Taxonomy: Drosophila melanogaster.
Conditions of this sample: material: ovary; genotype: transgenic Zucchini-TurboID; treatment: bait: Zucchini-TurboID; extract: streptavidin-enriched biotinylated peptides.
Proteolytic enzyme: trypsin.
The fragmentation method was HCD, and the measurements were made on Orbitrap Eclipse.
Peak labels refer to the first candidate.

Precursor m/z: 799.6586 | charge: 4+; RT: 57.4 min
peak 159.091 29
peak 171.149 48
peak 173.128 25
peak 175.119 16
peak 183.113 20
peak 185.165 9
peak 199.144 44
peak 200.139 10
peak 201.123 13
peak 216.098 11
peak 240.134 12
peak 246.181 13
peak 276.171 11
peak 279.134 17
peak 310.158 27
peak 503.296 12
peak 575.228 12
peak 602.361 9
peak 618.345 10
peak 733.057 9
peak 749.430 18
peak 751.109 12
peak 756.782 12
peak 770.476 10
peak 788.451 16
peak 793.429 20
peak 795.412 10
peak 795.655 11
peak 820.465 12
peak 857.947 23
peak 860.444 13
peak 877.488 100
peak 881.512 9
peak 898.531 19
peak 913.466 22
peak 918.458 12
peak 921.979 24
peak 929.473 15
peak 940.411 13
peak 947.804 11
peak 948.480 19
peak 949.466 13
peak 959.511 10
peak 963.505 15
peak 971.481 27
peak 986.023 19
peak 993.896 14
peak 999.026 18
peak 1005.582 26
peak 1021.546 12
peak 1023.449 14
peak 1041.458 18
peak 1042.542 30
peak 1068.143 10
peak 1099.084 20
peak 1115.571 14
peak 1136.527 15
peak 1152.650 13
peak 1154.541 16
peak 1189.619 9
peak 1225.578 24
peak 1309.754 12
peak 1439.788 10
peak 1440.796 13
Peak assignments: y1+ +R 175.119 | y5+ 602.361 | y6+ +F 749.430 | y7+ +A 820.465 | y8+ +G 877.488 | y9+ +K 1005.582 | y9++ 503.296 | y10+ +F 1152.650 | y15++ 793.429 | y16++ +E 857.947 | y17++ +Q 921.979 | y18++ +K 986.023 | y19++ +A 1021.546 | b2+ +NT 216.098 | b7+ 940.411 | b8+ +T 1041.458 | b9+ +I 1154.541 | b10+ +A 1225.578 | y17-NH3++ 913.466 | b8-H2O+ 1023.449 | b9-H2O+ 1136.527 | AK internal 200.139 | FK internal 276.171 | imm(W) 159.091
Ranked matches: {"NTLH[+57.0215]C[+57.0215]WATIAKQEGTGAFFKGAFSNILR": "55%"}
Neutral mass: 3194.605 Da